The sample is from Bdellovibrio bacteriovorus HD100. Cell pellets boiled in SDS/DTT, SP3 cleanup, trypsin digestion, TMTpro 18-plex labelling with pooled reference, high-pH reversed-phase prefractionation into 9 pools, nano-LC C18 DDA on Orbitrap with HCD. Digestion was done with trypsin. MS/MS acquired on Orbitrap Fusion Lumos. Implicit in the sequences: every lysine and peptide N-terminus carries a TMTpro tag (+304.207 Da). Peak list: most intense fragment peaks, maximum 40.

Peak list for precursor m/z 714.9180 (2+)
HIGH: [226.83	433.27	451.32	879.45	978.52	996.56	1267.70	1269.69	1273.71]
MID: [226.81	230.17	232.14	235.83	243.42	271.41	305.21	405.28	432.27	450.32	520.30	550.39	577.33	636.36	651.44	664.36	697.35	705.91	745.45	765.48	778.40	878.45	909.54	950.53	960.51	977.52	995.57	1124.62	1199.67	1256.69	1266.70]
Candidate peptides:
1) QSGSNTVK - 0.99
PTMs: only the fixed ones | Formula: C48[13C]14H107N13[15N]4O20 | Theoretical neutral mass: 1427.8229 Da | Mass error: -1.0 ppm | Bond coverage: 7 of 7 | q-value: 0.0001 | Organism: Bdellovibrio bacteriovorus
Peaks accounted for: cleaved tag at 305.21, a1 at 405.28, b1 at 433.27, y1 at 451.32, b2 at 520.30, y2 at 550.39, b3 at 577.33, a4 at 636.36, y3 at 651.44, b4 at 664.36, prec-H2O²⁺ at 705.91, y4 at 765.48, b5 at 778.40, b6 at 879.45, y6 at 909.54, a7 at 950.53, b7-H2O at 960.51, b7 at 978.52, y7 at 996.56